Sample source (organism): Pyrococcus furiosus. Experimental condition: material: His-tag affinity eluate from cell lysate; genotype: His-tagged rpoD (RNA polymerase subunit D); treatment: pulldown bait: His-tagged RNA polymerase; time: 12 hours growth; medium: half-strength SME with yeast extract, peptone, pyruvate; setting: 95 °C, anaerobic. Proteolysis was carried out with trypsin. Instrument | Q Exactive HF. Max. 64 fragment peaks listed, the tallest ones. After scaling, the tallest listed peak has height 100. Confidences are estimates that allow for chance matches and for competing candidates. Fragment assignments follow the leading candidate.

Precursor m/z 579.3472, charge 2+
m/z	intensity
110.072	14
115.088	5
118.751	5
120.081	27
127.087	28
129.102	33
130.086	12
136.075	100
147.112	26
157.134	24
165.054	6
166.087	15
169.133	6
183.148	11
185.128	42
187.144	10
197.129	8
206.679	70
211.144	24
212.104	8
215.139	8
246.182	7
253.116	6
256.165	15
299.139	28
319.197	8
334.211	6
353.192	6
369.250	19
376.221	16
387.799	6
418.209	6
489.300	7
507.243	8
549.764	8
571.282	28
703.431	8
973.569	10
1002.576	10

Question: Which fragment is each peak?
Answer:
147.11 → y1
319.20 → y3
376.22 → y4
489.30 → y5
703.43 → y7
973.57 → y10
185.13 → b2
256.17 → b3
129.10 → y1-H2O
130.09 → y1-NH3
157.13 → a2

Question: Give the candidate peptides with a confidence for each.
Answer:
#1 LAAAQTLLGTAK (high)

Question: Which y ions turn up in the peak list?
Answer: y1, y3, y4, y5, y7 and y10.

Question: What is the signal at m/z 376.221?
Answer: m/z 376.221 is assigned as y4, that is, the last 4 residues (GTAK), charge 1+.

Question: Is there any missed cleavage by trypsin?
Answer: No missed sites.